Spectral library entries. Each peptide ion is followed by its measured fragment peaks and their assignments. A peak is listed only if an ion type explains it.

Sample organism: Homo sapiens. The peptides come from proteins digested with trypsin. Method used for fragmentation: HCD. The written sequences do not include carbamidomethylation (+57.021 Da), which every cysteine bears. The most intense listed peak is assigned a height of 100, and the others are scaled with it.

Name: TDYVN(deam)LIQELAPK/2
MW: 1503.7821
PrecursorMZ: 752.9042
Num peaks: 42
129.103 12 y1-H2O
130.087 7 y1-NH3
136.076 100 Y immonium
141.103 3 AP-CO internal
147.114 12 y1
169.098 4 AP internal
189.088 8 a2
199.072 2 b2-H2O
201.125 3 N(deam)L-CO internal
217.083 27 b2
226.156 12 y2-H2O
229.120 2 N(deam)L internal
235.145 20 YV-CO internal
242.151 3 IQ internal
244.167 49 y2
251.103 8 DY-CO internal
258.110 5 QE internal
263.140 5 YV internal
279.099 4 DY internal
315.204 29 y3
352.151 9 a3
362.137 4 b3-H2O
371.194 10 IQE internal
378.167 10 DYV internal
380.147 28 b3
428.289 7 y4
442.232 7 QELA internal
451.223 5 a4
461.207 1 b4-H2O
479.214 1 b4
484.279 2 LIQE internal
557.331 6 y5
576.233 5 b5-H2O
667.379 3 y6-H2O
668.367 6 y6-NH3
685.393 14 y6
689.318 3 b6-H2O
798.478 18 y7
911.561 5 y8
1026.594 16 y9
1125.667 5 y10
1288.724 2 y11
P(correct): 0.99